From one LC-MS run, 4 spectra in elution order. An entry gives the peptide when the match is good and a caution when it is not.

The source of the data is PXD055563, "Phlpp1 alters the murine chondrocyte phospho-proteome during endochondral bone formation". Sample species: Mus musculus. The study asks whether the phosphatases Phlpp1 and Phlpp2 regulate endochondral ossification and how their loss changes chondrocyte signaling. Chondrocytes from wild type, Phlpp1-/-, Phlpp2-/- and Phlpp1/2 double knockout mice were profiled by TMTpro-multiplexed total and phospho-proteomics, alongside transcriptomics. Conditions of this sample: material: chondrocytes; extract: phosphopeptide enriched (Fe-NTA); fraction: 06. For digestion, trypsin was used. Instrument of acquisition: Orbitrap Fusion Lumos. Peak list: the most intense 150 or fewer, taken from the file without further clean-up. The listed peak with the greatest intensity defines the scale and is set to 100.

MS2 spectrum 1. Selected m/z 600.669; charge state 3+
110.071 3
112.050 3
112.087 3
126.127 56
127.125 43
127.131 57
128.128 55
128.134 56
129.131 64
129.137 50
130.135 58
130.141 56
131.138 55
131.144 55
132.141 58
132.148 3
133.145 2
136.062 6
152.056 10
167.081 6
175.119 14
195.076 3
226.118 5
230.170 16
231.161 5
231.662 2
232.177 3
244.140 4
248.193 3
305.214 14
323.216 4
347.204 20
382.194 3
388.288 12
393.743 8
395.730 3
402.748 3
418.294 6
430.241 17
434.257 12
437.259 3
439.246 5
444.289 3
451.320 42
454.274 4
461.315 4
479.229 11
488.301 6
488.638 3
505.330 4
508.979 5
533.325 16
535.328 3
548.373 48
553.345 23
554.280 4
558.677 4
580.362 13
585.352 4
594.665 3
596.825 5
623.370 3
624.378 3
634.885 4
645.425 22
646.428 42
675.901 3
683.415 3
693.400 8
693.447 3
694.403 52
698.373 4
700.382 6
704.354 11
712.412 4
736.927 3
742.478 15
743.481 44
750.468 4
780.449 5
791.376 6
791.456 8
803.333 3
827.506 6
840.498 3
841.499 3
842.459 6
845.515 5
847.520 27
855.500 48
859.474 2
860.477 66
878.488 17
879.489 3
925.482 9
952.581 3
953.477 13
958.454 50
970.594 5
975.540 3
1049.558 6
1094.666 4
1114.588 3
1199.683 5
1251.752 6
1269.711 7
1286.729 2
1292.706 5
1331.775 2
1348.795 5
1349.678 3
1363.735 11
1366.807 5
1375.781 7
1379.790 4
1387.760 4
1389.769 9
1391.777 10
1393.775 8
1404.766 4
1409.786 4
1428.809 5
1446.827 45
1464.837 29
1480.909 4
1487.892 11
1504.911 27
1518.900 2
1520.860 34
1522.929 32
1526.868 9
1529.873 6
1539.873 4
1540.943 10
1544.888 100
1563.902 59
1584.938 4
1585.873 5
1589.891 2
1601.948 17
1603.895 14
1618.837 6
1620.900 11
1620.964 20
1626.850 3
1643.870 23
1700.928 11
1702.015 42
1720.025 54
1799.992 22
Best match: [TMTpro]-EVPRS[Phospho]PGIEK[TMTpro] (confidence 90%)
Bonds covered: 8 of 9
Species: Mus musculus
Explained peaks:
129.131: tag reporter
130.135: tag reporter
132.141: tag reporter
127.131: tag reporter
126.127: tag reporter
128.134: tag reporter
130.141: tag reporter
131.144: tag reporter
131.138: tag reporter
128.128: tag reporter
129.137: tag reporter
855.500: b5-H3PO4
127.125: tag reporter
451.320: y1
847.520: y5
1799.992: p
533.325: b2
305.214: cleaved tag
953.477: b5
580.362: y2
434.257: b1
925.482: a5
393.743: b4++
585.352: y8-H3PO4++
505.330: a2
750.468: y4
634.885: y9-H3PO4++
554.280: b7++
693.447: y3
1349.678: b9
594.665: p-H2O+++
132.148: tag reporter
112.087: Imm-R-NH3
133.145: tag reporter

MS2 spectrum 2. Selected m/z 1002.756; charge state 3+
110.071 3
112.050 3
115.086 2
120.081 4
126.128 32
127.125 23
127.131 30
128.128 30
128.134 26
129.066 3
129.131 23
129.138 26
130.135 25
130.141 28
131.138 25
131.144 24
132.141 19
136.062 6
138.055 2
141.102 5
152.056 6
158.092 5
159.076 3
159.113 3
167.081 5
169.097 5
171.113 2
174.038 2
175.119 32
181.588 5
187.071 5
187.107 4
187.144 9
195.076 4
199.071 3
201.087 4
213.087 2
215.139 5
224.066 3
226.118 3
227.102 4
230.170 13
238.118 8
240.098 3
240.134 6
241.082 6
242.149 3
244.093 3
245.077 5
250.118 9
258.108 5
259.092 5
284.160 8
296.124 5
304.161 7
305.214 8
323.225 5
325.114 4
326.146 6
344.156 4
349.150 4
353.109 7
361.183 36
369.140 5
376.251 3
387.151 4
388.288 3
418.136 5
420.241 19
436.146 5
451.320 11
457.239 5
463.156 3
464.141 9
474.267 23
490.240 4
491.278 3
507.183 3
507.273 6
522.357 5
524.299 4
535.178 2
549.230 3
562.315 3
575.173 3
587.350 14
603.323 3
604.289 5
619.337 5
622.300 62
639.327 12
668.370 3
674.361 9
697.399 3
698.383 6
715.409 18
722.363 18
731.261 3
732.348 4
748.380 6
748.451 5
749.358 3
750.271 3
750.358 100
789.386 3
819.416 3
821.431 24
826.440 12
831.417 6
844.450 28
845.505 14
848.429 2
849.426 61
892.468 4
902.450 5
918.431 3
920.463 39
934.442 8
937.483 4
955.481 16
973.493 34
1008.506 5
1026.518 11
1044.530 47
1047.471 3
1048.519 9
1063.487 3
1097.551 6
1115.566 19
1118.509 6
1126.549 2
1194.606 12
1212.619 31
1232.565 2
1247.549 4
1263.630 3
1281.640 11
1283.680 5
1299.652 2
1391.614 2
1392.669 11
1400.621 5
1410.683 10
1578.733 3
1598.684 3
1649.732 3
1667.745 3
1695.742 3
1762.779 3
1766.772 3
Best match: [TMTpro]-ADAGEADEEAGAGSGS[Phospho]EAEEDALWER (confidence 50%); alternatively [TMTpro]-ADAGEADEEAGAGS[Phospho]GSEAEEDALWER (confidence 40%)
The fragments leave the site open.
Species: Mus musculus
Explained peaks, assuming the first:
126.128: tag reporter
175.119: y1
127.131: tag reporter
128.128: tag reporter
130.141: tag reporter
128.134: tag reporter
129.138: tag reporter
131.138: tag reporter
130.135: tag reporter
131.144: tag reporter
129.131: tag reporter
127.125: tag reporter
132.141: tag reporter
674.361: y5
934.442: b7
305.214: cleaved tag
304.161: y2
748.380: b5
1118.509: y9
619.337: b4
158.092: y1-NH3
490.240: y3
1247.549: y10
819.416: b6
789.386: y6
491.278: b2
562.315: b3
1063.487: b8
376.251: b1
1047.471: y8
603.323: y4
918.431: y7
1391.614: b12

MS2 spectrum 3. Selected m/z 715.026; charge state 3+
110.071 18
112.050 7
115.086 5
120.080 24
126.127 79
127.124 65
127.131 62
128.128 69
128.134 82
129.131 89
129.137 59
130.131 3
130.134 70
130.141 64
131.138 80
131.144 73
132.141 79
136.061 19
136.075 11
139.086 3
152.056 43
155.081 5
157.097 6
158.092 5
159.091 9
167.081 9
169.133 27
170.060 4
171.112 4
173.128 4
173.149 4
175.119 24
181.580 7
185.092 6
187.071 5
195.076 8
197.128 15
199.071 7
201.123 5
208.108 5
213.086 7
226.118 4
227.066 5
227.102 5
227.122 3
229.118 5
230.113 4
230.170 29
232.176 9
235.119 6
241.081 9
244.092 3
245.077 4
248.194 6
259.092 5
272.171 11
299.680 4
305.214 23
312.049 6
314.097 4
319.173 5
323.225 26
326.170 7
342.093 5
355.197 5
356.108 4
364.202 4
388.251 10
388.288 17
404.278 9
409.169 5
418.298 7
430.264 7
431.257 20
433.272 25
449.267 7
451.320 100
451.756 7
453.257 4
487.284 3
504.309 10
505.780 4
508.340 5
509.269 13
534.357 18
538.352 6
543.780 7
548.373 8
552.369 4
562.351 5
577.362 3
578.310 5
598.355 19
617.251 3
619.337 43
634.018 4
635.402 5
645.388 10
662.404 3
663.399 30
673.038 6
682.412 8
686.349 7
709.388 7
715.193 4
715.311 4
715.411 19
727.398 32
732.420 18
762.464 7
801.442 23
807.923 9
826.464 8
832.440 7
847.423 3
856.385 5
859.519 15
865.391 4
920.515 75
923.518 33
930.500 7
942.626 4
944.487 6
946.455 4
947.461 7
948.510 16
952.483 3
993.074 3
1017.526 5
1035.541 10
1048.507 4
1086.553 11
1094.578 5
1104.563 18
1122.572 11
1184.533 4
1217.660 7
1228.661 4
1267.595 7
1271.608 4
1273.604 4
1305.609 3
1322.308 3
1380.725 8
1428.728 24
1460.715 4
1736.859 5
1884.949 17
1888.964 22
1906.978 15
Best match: [TMTpro]-QADLS[Phospho]FSSPVEM[Oxidation]K[TMTpro] (confidence 80%); alternatively [TMTpro]-QADLSFSS[Phospho]PVEM[Oxidation]K[TMTpro] (confidence 15%); alternatively [TMTpro]-QADLSFS[Phospho]SPVEM[Oxidation]K[TMTpro] (confidence 5%)
The fragments leave the site open.
Species: Mus musculus
Explained peaks, assuming the first:
451.320: y1
129.131: tag reporter
128.134: tag reporter
131.138: tag reporter
126.127: tag reporter
132.141: tag reporter
131.144: tag reporter
130.134: tag reporter
128.128: tag reporter
127.124: tag reporter
130.141: tag reporter
127.131: tag reporter
129.137: tag reporter
619.337: b3
923.518: y5
727.398: y3
663.399: y3-CH4SO
433.272: b1
120.080: Imm-F
305.214: cleaved tag
801.442: b5-H3PO4
598.355: y2
534.357: y2-CH4SO
732.420: b4
948.510: b6-H3PO4
859.519: y5-CH4SO
1122.572: b8-H3PO4
504.309: b2
1035.541: b7-H3PO4
826.464: y4
326.170: int. PVE
762.464: y4-CH4SO
709.388: y3-H2O
355.197: y3-H2O++
453.257: y5-H2O++
299.680: y2++
364.202: y3++
505.780: y6++
130.131: tag reporter
487.284: b2-NH3

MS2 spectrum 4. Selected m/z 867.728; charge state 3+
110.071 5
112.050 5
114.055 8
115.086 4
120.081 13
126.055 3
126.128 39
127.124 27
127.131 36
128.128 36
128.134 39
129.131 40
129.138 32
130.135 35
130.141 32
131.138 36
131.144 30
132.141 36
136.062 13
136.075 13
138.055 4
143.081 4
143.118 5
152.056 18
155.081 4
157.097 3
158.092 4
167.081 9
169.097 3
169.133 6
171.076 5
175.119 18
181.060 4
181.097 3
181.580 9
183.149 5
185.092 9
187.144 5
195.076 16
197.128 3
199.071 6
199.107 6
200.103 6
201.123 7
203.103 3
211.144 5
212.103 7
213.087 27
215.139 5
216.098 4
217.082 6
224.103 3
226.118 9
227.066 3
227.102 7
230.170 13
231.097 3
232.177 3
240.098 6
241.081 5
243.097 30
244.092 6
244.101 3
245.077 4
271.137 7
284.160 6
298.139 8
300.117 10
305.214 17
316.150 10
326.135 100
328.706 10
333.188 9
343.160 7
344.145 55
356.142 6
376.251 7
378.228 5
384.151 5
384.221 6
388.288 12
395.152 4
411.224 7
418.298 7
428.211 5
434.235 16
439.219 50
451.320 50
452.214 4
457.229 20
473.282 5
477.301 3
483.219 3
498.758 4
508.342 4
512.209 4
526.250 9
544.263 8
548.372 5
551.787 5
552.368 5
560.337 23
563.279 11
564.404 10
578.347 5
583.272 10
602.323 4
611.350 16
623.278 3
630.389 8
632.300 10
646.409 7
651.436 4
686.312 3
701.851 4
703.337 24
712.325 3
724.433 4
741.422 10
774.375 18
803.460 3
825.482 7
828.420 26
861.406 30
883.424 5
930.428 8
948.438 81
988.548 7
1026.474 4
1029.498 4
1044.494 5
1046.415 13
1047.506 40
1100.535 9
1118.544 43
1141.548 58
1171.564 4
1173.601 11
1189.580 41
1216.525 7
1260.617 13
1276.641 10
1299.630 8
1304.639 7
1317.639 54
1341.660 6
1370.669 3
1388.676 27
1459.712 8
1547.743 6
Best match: [Acetyl]-AETLSGLGDASAAGAAAVSSAAS[Phospho]ETGTR (confidence 99%)
Bonds covered: 12 of 27
Species: Mus musculus
Explained peaks:
326.135: b3-H2O
948.438: y10-H3PO4
344.145: b3
1317.639: y15-H3PO4
439.219: b4-H2O
1118.544: y12-H3PO4
1189.580: y13-H3PO4
1047.506: y11-H3PO4
129.131: tag reporter
126.128: tag reporter
128.134: tag reporter
127.131: tag reporter
128.128: tag reporter
131.138: tag reporter
132.141: tag reporter
130.135: tag reporter
130.141: tag reporter
129.138: tag reporter
243.097: b2
131.144: tag reporter
861.406: y9-H3PO4
213.087: int. ET-H2O
1388.676: y16-H3PO4
127.124: tag reporter
703.337: y7-H3PO4
457.229: b4
774.375: y8-H3PO4
175.119: y1
434.235: y4
1046.415: y10
1260.617: y14-H3PO4
563.279: y5
583.272: b6-H2O
316.150: a3
632.300: y6-H3PO4
526.250: b5-H2O
333.188: y3
114.055: b1
1459.712: y17-H3PO4
544.263: b5
1216.525: y12
201.123: int. LS
343.160: int. GLGD
200.103: int. AAG
244.092: int. GDA
187.144: int. TL-CO
1044.494: b11
215.139: int. TL
158.092: y1-NH3
143.081: int. AA
115.086: int. AA-CO
1026.474: b11-H2O
197.128: int. TL-H2O
203.103: int. ET-CO
231.097: int. ET
244.101: b2 13C